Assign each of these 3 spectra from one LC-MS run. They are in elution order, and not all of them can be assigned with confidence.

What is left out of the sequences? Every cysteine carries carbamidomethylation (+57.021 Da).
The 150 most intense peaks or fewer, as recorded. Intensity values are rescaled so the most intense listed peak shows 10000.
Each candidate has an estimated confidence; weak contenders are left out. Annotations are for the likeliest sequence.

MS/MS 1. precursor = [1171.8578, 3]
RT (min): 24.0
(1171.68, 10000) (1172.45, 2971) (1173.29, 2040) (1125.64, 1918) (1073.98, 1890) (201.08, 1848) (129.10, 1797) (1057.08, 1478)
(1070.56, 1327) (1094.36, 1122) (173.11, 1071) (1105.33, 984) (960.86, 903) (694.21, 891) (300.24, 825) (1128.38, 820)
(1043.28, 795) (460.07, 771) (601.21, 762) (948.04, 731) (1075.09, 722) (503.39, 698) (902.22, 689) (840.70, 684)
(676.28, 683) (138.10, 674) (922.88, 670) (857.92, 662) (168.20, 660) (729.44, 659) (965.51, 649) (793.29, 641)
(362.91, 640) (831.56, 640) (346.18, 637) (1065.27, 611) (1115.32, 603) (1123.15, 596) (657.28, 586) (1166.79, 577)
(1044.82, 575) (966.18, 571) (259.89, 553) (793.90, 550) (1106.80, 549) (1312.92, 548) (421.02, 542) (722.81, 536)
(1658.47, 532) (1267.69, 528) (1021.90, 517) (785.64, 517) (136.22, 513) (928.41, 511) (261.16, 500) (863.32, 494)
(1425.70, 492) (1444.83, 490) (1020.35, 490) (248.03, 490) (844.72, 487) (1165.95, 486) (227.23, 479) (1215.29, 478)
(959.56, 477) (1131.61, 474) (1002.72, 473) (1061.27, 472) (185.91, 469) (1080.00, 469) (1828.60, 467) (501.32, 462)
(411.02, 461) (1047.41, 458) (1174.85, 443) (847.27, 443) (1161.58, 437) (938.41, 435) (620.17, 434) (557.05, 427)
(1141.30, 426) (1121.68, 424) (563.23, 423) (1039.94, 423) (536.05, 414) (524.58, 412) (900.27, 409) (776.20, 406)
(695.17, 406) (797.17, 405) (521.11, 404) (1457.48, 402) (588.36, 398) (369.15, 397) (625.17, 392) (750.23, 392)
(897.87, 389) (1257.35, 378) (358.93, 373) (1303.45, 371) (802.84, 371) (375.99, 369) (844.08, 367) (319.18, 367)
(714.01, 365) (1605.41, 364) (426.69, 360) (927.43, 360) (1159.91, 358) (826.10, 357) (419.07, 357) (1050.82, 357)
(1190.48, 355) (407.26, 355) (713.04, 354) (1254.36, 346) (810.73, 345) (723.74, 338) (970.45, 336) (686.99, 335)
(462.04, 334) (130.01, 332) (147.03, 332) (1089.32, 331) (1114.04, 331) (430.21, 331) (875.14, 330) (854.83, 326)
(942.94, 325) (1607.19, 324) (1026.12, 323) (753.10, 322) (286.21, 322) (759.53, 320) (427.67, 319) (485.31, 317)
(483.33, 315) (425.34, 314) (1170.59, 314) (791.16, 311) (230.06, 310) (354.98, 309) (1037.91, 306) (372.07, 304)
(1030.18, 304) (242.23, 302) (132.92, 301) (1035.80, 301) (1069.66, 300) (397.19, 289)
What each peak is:
ion	m/z
y1 +K	147.03
y2 +N	261.16
y3 +C	421.02
y5 +CL	694.21
y7 +YY	1020.35
y11	1457.48
y11^2	729.44
y13^2 +EK	857.92
y14^2 +E	922.88
y16^2 +YN	1061.27
y17^2 +E	1125.64
y19^2 +QE	1254.36
y25^2	1607.19
b2 +SI	201.08
b3 +V	300.24
b4 +C	460.07
b27^3	1123.15
y1-H2O	129.10
y5-H2O	676.28
a2	173.11
y5 M+1	695.17
Shortlist:
1) SIVCSDTKDQEEYNEEKPLNIYYCLCNK selected as M+1	0.60
2) SIVCSDTKDQEEYN(+0.98)EEKPLNIYYCLCNK	0.30
3) SIVCSDTKDQ(+0.98)EEYNEEKPLNIYYCLCNK	0.05
Either deamidation, or the instrument picked a heavier isotope.
Organism: Drosophila melanogaster; Neutral mass: 3512.552 Da (M+1 peak)

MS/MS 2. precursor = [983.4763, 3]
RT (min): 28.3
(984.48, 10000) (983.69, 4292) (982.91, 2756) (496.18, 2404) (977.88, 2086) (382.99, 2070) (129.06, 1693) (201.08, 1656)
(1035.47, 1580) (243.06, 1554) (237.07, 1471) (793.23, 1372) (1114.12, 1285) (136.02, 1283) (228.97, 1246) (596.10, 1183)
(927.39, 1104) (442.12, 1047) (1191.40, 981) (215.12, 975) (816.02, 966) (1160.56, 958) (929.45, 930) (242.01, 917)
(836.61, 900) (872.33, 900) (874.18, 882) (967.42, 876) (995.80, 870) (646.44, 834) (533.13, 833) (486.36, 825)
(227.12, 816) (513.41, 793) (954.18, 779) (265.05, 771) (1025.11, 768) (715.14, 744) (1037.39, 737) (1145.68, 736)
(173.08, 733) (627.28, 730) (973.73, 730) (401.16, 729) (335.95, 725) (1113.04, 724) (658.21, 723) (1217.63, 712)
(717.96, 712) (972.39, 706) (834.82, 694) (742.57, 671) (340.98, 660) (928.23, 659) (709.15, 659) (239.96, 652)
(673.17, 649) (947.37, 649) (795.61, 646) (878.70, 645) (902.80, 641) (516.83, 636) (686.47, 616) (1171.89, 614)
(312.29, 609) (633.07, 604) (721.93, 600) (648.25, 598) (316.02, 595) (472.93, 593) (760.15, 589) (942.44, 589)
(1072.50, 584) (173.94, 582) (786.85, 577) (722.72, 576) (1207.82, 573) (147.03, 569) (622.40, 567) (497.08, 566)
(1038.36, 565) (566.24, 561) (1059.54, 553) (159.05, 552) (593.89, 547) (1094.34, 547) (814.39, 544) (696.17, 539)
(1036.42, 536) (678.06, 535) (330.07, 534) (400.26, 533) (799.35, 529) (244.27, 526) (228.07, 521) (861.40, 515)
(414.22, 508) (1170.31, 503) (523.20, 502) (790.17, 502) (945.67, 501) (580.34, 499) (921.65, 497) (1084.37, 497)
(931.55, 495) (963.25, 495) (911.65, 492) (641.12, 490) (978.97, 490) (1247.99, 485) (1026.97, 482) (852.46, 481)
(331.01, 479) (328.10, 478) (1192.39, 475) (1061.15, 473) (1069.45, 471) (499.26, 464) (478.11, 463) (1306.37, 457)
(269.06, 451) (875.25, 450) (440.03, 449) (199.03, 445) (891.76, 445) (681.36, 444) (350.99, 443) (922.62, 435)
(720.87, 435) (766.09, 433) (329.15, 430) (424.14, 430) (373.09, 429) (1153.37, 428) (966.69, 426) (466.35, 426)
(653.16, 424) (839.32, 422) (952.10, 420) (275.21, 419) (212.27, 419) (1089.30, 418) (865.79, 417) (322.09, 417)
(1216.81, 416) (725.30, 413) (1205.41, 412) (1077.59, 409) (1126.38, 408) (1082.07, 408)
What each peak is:
ion	m/z
y1 +K	147.03
y2 +K	275.21
y5 +EEY	696.17
y6 +P	793.23
y9 +DAD	1094.34
y10 +P	1191.40
y11 +N(+0.98)	1306.37
y12^2 +Q	717.96
y16^2	995.80
y19^2 +ESI	1160.56
b2 +LE	243.06
b3 +S	330.07
b4 +A	401.16
y1-H2O	129.06
a2	215.12
immonium Y	136.02
immonium W	159.05
y10 M+1	1192.39
Shortlist:
1) LESAIDESIKWLEQN(+0.98)PDADPEEYKK	0.50
2) LESAIDESIKWLEQNPDADPEEYKK selected as M+1	0.25
3) LESAIDESIKWLEQ(+0.98)NPDADPEEYKK	0.05
4) something unlisted	0.20
Either deamidation, or the instrument picked a heavier isotope.
Organism: Drosophila melanogaster; Neutral mass: 2947.407 Da

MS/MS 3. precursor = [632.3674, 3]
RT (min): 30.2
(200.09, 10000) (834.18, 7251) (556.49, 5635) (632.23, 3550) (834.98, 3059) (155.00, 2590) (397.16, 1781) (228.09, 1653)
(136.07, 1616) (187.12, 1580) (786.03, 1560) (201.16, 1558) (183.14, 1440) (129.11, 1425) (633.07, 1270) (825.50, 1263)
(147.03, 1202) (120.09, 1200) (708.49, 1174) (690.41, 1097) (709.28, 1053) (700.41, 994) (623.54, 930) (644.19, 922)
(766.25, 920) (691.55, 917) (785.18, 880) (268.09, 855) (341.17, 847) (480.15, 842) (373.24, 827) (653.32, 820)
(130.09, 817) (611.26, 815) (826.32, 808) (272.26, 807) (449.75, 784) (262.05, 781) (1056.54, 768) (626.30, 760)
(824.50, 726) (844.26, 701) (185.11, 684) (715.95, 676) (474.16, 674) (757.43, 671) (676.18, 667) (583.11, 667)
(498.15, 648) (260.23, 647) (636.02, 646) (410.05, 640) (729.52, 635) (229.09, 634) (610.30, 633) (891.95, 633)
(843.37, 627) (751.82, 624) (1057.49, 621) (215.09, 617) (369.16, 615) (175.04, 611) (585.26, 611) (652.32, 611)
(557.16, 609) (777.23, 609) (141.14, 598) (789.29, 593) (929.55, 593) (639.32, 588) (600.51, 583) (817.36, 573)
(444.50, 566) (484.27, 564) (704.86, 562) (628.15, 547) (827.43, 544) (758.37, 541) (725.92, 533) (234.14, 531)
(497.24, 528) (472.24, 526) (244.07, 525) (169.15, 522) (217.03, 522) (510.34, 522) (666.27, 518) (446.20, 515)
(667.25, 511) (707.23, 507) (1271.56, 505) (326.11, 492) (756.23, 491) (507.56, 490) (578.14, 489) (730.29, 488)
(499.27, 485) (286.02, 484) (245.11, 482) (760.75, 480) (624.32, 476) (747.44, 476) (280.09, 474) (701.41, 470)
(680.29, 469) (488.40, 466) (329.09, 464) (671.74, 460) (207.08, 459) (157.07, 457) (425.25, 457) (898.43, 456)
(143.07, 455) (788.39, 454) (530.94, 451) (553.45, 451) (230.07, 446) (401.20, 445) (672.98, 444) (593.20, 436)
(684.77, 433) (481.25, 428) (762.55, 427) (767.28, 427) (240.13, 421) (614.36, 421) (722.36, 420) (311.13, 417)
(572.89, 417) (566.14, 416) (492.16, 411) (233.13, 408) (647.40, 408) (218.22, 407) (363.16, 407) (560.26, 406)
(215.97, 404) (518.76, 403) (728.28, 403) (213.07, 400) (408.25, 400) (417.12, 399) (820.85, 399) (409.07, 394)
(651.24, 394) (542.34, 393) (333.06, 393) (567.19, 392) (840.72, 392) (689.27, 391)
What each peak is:
ion	m/z
y1 +K	147.03
y2 +L	260.23
y3 +L	373.24
y3^2	187.12
y4 +N(+0.98)	488.40
y6 +KL	729.52
y14^2	786.03
y15^2 +P	834.18
b2 +NI	228.09
y1-H2O	129.11
y15-H2O^2	825.50
b7-NH3	708.49
a2	200.09
Shortlist:
1) NIPGIETINVDKLN(+0.98)LLK	0.45
2) NIPGIETIN(+0.98)VDKLNLLK	0.25
3) N(+0.98)IPGIETINVDKLNLLK	0.15
4) something unlisted	0.15
Too few site-determining ions to place the modification firmly.
Organism: Drosophila melanogaster; Neutral mass: 1894.080 Da

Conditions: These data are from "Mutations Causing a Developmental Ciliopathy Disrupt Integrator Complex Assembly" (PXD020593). The study covers Drosophila melanogaster and Homo sapiens. Recorded for this sample: strain: S2. Protein digestion was performed with trypsin. MS instrument: Orbitrap Fusion. Fragment m/z values are accurate only to about 0.5.